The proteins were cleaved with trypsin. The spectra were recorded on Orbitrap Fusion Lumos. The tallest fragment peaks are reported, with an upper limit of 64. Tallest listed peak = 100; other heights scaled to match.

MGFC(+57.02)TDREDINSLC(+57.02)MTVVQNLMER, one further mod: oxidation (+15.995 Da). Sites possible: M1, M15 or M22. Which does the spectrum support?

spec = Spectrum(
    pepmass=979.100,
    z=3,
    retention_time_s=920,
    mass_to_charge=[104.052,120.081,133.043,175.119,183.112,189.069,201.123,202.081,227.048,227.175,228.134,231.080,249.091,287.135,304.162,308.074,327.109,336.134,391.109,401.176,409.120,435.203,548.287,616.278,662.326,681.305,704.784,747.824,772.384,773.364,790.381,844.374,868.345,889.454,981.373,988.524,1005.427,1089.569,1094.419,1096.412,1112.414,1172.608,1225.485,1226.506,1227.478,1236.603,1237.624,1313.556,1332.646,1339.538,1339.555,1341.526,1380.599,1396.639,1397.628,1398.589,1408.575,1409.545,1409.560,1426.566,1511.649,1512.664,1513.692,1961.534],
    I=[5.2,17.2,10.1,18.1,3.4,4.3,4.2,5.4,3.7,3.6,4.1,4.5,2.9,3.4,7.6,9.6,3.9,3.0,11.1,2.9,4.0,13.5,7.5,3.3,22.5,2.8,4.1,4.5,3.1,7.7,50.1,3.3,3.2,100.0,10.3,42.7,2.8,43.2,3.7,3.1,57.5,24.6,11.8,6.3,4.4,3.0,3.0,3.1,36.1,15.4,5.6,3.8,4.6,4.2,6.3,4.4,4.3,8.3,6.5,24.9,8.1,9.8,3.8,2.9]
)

Take y7 at 889.454, y8 at 988.524 and y9 at 1089.569: this evidence fits M15 and not M22. M15, not M1, is consistent with b9 at 1112.414, b11 at 1339.538 and b12 at 1426.566. Modification site M15, peptide MGFC(+57.02)TDREDINSLC(+57.02)M(+15.99)TVVQNLMER.

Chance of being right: 99%
Annotation: 104.052 is immonium M, 120.081 is immonium F, 133.043 is immonium C(cam), 175.119 is y1, 183.112 is internal-SL-H2O, 189.069 is b2, 201.123 is internal-SL, 202.081 is internal-NS, 228.134 is internal-IN, 231.080 is internal-M(+15.99)T-H2O, 249.091 is internal-M(+15.99)T, 287.135 is y2-NH3, 304.162 is y2, 308.074 is internal-C(+57.02)M(+15.99), 336.134 is b3, 391.109 is internal-C(+57.02)M(+15.99)T-H2O, 401.176 is internal-DRE, 409.120 is internal-C(+57.02)M(+15.99)T, 435.203 is y3, 548.287 is y4, 662.326 is y5, 704.784 is b12-H2O++, 772.384 is y6-H2O, 773.364 is y6-NH3, 790.381 is y6, 868.345 is b7, 889.454 is y7, 988.524 is y8, 1089.569 is y9, 1094.419 is b9-H2O, 1112.414 is b9, 1172.608 is y10-CH4SO, 1225.485 is b10, 1236.603 is y10, 1332.646 is y11-CH4SO, 1339.538 is b11, 1396.639 is y11, 1408.575 is b12-H2O, 1409.545 is b12-NH3, 1426.566 is b12